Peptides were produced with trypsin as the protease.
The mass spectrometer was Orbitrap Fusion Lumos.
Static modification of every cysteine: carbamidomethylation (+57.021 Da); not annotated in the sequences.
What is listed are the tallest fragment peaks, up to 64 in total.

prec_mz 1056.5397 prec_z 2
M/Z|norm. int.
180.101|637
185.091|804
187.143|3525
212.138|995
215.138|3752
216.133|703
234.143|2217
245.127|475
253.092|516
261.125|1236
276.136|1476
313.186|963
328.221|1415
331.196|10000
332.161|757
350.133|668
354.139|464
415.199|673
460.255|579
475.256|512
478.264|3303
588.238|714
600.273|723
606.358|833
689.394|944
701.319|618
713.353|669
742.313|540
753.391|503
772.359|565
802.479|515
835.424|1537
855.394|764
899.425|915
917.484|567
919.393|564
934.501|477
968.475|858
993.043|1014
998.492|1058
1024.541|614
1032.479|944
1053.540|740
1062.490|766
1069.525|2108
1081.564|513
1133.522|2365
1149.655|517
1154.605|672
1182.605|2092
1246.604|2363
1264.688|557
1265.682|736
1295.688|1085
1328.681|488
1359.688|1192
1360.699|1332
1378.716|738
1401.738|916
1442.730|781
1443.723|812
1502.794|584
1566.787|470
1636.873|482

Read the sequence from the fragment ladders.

The precursor is at m/z 1056.5397, its charge is 2+, and its neutral mass is 2111.065 Da.

Reading the y ions from the C-terminus, with water plus a proton (19.018) as the start:
y2 234.143: +215.125 = a mass that would fit K + S
y3 331.196: +97.053 = P
y4 478.264: +147.068 = F
y5 606.358: +128.094 = K
y6 753.391: +147.033 = M(+15.99)
y? 1328.681: +575.290 = a gap of unknown composition
y? 1566.787: +238.106 = a mass that would fit H + T
How far from the last y ion to MH+? 545.29 = a gap of unknown composition

The b ions, taken from the N-terminus, build up from a proton (1.007):
b2 215.138: +214.131 = a mass that would fit L/I + T
b3 328.221: +113.083 = L/I
b4 475.256: +147.035 = M(+15.99)
b? 899.425: +424.169 = a gap of unknown composition
b? 1062.490: +163.065 = Y
b? 1133.522: +71.032 = A
b? 1246.604: +113.082 = L/I
b? 1359.688: +113.084 = L/I

From b 475.256, y 1566.787 and the neutral mass: 71.04 = A
From b 899.425, y 1328.681 and the neutral mass: 115.03 = D

That gives (214.131 Da)LM(ox)A(238.106 Da)DYALLM(ox)KFP(215.125 Da); these steps do not settle the rest. Read L as L or I.

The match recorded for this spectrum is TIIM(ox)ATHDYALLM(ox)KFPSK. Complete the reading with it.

- TI: calculated 214.132, observed 214.131
- TH: calculated 238.107, observed 238.106
- SK: calculated 215.127, observed 215.125
Calculated mass 2111.080 Da; observed 2111.065 Da.

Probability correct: 0.99
Assigned peaks: 331.196 (y3); 215.138 (b2); 187.143 (a2); 478.264 (y4); 1133.522 (b10); 1246.604 (b11); 234.143 (y2); 1069.525 (b10-CH4SO); 1182.605 (b11-CH4SO); 835.424 (b8-CH4SO); 276.136 (M(ox)K internal); 328.221 (b3); 1360.699 (b12 M+1); 261.125 (IM(ox) internal); 1359.688 (b12); 1295.688 (b12-CH4SO); 998.492 (b9-CH4SO); 313.186 (y3-H2O); 689.394 (y6-CH4SO); 1401.738 (y12-CH4SO); 899.425 (b8); 606.358 (y5); 1443.723 (b13-CH4SO M+1); 185.091 (PS internal); 1442.730 (b13-CH4SO); 1062.490 (b9); 332.161 (IM(ox)A internal); 1265.682 (y11-CH4SO M+1); 216.133 (y2-H2O); 350.133 (DYA internal); 1024.541 (parent-CH4SO++); 1502.794 (y13-CH4SO); 460.255 (y4-H2O); 1264.688 (y11-CH4SO); 1149.655 (y10-CH4SO); 253.092 (HD internal); 802.479 (y7-CH4SO); 475.256 (b4); 753.391 (y6); 1328.681 (y11); 245.127 (FP internal); 1566.787 (y13); 354.139 (THD internal)